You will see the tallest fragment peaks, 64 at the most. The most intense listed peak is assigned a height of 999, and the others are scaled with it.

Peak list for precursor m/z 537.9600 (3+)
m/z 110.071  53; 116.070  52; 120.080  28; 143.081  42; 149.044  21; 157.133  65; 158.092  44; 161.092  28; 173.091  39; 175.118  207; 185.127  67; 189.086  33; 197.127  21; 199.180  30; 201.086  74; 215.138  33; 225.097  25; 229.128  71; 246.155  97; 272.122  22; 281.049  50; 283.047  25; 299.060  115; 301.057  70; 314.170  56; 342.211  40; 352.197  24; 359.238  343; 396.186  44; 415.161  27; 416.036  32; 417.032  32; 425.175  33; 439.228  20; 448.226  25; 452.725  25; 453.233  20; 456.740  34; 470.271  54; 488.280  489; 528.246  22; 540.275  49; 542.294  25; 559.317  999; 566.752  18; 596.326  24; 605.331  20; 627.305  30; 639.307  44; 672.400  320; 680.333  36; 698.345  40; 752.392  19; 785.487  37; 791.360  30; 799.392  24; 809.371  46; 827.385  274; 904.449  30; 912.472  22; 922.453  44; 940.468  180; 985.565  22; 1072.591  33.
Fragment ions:
ion	m/z
y_1	175.118
y_2	246.155
y_3	359.238
y_4	488.280
y_5	559.317
y_6	672.400
y_7	785.487
y_9	985.565
y_10	1072.591
y_11(2+)	605.331
b_2	189.086
b_5	540.275
b_6	627.305
b_7	698.345
b_8	827.385
b_9	940.468
y_1-NH3	158.092
y_2-NH3	229.128
y_3-NH3	342.211
y_4-H2O	470.271
y_5-NH3	542.294
y_11-H2O(2+)	596.326
b_3-H2O	272.122
b_7-H2O	680.333
b_8-H2O	809.371
b_9-H2O	922.453
a_2	161.092
a_8	799.392
a_9	912.472
LA-CO internal	157.133
AE-CO internal	173.091
LA internal	185.127
TL-H2O internal	197.127
AE internal	201.086
TL internal	215.138
HS internal	225.097
AEI internal	314.170
TLH internal	352.197
HSAE internal	425.175
TLHS internal	439.228
imm(H)	110.071
Ranked matches:
- STTLHSAEILAEIAR [99%]
Modified residues: none | Molecular formula: C69H118N20O24 | Error: -2.9 ppm | Bond coverage: 12 of 14 | Protein: Anamorsin (CIAPIN1, Q6FI81) | Residues: 71-85 | Stretches of unproven order: S1-T2, T3-L4

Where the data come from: This one is from Homo sapiens. Fragmentation type: HCD.